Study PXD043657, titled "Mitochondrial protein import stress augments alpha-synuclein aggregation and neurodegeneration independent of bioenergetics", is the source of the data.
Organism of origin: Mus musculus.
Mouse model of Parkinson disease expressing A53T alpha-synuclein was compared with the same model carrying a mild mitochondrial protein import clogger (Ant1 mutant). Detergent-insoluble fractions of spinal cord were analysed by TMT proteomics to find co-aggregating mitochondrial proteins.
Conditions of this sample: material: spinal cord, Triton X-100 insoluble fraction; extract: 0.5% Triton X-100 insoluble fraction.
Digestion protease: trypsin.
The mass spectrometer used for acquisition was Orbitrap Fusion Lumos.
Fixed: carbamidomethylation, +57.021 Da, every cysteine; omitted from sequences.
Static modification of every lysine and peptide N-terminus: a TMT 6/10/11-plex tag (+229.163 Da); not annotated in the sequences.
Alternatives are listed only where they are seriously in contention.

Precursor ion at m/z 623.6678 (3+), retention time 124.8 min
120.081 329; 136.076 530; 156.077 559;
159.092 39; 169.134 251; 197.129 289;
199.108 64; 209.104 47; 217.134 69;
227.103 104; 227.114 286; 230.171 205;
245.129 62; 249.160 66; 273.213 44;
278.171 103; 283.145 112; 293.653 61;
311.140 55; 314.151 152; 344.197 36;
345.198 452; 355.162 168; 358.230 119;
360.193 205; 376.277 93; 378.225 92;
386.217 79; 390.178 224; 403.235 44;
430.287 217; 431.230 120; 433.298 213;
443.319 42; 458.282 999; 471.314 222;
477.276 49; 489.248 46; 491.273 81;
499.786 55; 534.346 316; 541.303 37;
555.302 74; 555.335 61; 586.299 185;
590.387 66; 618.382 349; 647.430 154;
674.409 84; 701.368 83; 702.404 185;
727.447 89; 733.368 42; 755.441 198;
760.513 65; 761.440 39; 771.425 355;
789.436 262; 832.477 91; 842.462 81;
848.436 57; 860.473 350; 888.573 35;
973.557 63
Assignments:
* 156.077 = y(1)
* 227.114 = y(2)
* 390.178 = y(3)
* 489.248 = y(4)
* 245.129 = y(4)(2+)
* 586.299 = y(5)
* 293.653 = y(5)(2+)
* 733.368 = y(6)
* 345.198 = b(1)
* 458.282 = b(2)
* 555.335 = b(3)
* 702.404 = b(4)
* 789.436 = b(5)
* 860.473 = b(6)
* 973.557 = b(7)
* 209.104 = y(2)-H2O
* 771.425 = b(5)-H2O
* 842.462 = b(6)-H2O
* 430.287 = a(2)
* 674.409 = a(4)
* 761.440 = a(5)
* 832.477 = a(6)
* 169.134 = int(PV-CO)
* 197.129 = int(PV)
* 283.145 = int(YF-CO)
* 311.140 = int(YF)
* 344.197 = int(FPV)
* 360.193 = int(PVY)
* 431.230 = int(PVYA)
* 120.081 = imm F
* 136.076 = imm Y
* 230.171 = tag ion
Likeliest peptide: DIPFSAIYFPVYAH
Assignment confidence: 0.99
PTMs: only the fixed ones
Elemental formula: C90[13C]4H130N17[15N]O22
Calculated monoisotopic mass: 1867.9712 Da
Precursor error: +5.6 ppm
Intensity explained: 67%
Bonds covered: 13 of 13
Source protein: Electrogenic aspartate/glutamate antiporter SLC25A12, mitochondrial (Slc25a12, Q8BH59)
Protein positions: 491-504
Species: Mus musculus
Observed mass: 1867.982 Da
Peptide ends: one end was not made by the enzyme